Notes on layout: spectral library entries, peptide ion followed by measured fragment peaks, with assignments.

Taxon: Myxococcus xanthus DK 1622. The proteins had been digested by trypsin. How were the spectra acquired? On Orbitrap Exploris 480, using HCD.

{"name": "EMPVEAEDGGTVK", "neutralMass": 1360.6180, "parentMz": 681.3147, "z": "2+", "peaks": [[261.090,7,"b2"],[305.182,2],[326.171,15,"int(PVE)"],[340.132,5,"b3-H2O"],[397.208,4,"int(PVEA)"],[411.206,3],[436.225,2],[439.200,3,"b4-H2O"],[461.272,8,"y5"],[526.248,2,"int(PVEAE)"],[535.292,2],[542.269,6,"y11-H2O++"],[551.274,100,"y11++"],[568.243,1,"b5-H2O"],[576.299,6,"y6"],[616.795,3,"y12++"],[641.275,3,"int(PVEAED)"],[671.825,2],[672.320,3],[687.330,1,"y7-H2O"],[705.341,11,"y7"],[758.365,1,"y8-H2O"],[776.378,27,"y8"],[826.368,2],[838.362,2],[856.368,1],[887.410,7,"y9-H2O"],[888.400,2,"y9-NH3"],[905.420,56,"y9"],[925.435,2],[937.432,2],[941.436,2],[998.459,4],[1004.488,16,"y10"],[1056.475,1],[1083.532,2,"y11-H2O"],[1101.542,37,"y11"],[1127.517,1],[1161.527,5],[1232.563,4]]}
Probability correct: 0.99

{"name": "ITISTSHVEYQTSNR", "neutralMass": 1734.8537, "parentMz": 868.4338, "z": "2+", "peaks": [[284.161,11,"int(TIS-H2O)"],[302.170,7,"int(TIS)"],[310.213,29,"b3-H2O"],[376.193,13,"y3"],[385.209,8],[397.245,12,"b4-H2O"],[415.255,11,"b4"],[477.243,20,"y4"],[480.282,9],[498.291,8,"b5-H2O"],[567.268,29,"y9++"],[585.324,7,"b6-H2O"],[605.301,22,"y5"],[610.787,17,"y10++"],[661.310,21,"y11++"],[704.826,68,"y12++"],[712.399,15,"a7"],[722.381,18,"b7-H2O"],[740.395,25,"b7"],[752.360,7,"y13-H2O++"],[761.369,74,"y13++"],[768.363,42,"y6"],[802.886,7,"y14-H2O++"],[811.892,55,"y14++"],[821.455,7,"b8-H2O"],[839.462,34,"b8"],[846.425,9],[850.422,17],[859.429,64,"p-H2O++"],[860.415,15],[897.407,100,"y7"],[968.505,22,"b9"],[996.474,79,"y8"],[1131.573,9,"b10"],[1133.534,66,"y9"],[1220.567,69,"y10"],[1259.630,10,"b11"],[1321.613,36,"y11"],[1408.647,51,"y12"],[1521.722,17,"y13"]]}
Probability correct: 0.99

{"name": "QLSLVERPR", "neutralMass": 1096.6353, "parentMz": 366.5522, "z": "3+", "peaks": [[263.139,10],[272.171,5,"y2"],[279.161,7,"y4++"],[300.664,5],[311.172,2,"b3-H2O"],[312.154,2,"b3-NH3"],[328.696,34,"y5++"],[335.205,4],[345.225,2],[347.178,4],[354.875,3],[359.240,6],[360.168,2],[360.549,100,"p-H2O+++"],[379.234,3],[385.238,20,"y6++"],[411.244,2,"y3-NH3"],[416.261,3],[419.749,3,"y7-H2O++"],[424.255,3,"b4-H2O"],[428.754,98,"y7++"],[432.259,4],[433.746,2],[474.267,14],[485.296,12,"y8++"],[503.283,2],[504.289,5],[512.737,3],[522.281,2],[540.290,8,"y4-NH3"],[540.812,12],[545.341,12],[556.286,3],[557.313,3,"y4"],[587.351,5],[596.354,2],[617.368,3],[625.273,2],[639.357,6,"y5-NH3"],[656.386,2,"y5"]]}
Probability correct: 0.99

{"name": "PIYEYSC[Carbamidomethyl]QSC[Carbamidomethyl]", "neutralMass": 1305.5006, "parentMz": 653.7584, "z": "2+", "peaks": [[260.198,7],[262.151,13],[266.081,100,"y2"],[289.097,17,"int(C[Carbamidomethyl]Q)"],[293.115,15,"int(YE)"],[311.135,8],[321.156,7],[359.102,12],[374.208,24,"b3"],[376.130,28,"y3-H2O"],[377.114,9,"y3-NH3"],[394.140,9,"y3"],[456.174,9,"int(YEY)"],[463.159,6,"int(SC[Carbamidomethyl]QS)"],[475.257,8,"a4"],[481.792,14],[503.251,51,"b4"],[524.262,7],[537.147,7,"y4-NH3"],[539.303,11],[540.205,13],[625.297,9],[635.291,16],[636.315,14],[638.319,13,"a5"],[644.321,20],[645.345,19],[666.316,30,"b5"],[705.372,6],[735.337,11,"b6-H2O"],[753.348,21,"b6"],[776.411,10],[778.373,7],[847.452,8],[849.413,8],[913.376,9,"b7"],[920.458,7],[930.408,8],[1041.436,8,"b8"],[1048.509,13]]}
Probability correct: 0.99

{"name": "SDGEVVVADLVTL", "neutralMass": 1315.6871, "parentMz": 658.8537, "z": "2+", "peaks": [[260.088,28,"b3"],[286.139,50,"int(GEV)"],[300.157,44,"int(ADL)"],[306.697,15],[314.207,16,"y3-H2O"],[328.187,22,"int(EVV)"],[343.120,16],[361.135,16,"a4"],[371.120,39,"b4-H2O"],[371.231,29],[385.209,45,"int(GEVV)"],[389.130,73,"b4"],[399.226,57,"int(VADL)"],[460.204,28,"a5"],[470.189,48,"b5-H2O"],[482.260,16],[484.276,23],[488.198,84,"b5"],[498.294,54],[559.274,28,"a6"],[569.256,24,"b6-H2O"],[587.269,100,"b6"],[597.364,33],[599.339,14],[612.382,39],[640.303,16],[641.343,17],[668.320,21,"b7-H2O"],[686.335,42,"b7"],[700.341,15],[757.378,21,"b8"],[759.457,29],[787.353,18],[838.450,15],[872.398,87,"b9"],[886.417,30],[953.523,16],[967.509,14],[985.486,80,"b10"],[1084.554,20,"b11"]]}
Probability correct: 0.99